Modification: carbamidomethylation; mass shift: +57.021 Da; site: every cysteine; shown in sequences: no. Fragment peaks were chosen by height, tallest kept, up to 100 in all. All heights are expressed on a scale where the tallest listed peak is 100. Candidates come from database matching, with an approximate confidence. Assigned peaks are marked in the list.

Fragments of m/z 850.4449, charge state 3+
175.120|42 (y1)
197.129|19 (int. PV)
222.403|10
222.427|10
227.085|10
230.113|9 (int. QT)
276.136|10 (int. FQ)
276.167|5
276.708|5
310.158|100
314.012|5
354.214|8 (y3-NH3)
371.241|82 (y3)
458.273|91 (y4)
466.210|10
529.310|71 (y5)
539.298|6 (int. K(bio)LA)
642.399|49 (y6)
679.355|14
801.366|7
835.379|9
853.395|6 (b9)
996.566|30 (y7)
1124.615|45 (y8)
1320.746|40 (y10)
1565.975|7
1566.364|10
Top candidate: TPQGPPSSTFQTPVQK(bio)LASPVR
ID confidence: possible

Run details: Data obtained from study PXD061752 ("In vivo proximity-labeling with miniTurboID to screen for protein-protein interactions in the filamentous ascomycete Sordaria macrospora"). Sampled organism(s): Sordaria macrospora. Sample conditions: material: mycelium, biotin affinity-enriched proteins; medium: Biomalt maize medium. Proteolysis was carried out with trypsin. The measurements were made on Q Exactive HF. Processing: isotope clusters collapsed and converted to charge 1; other peaks left as measured.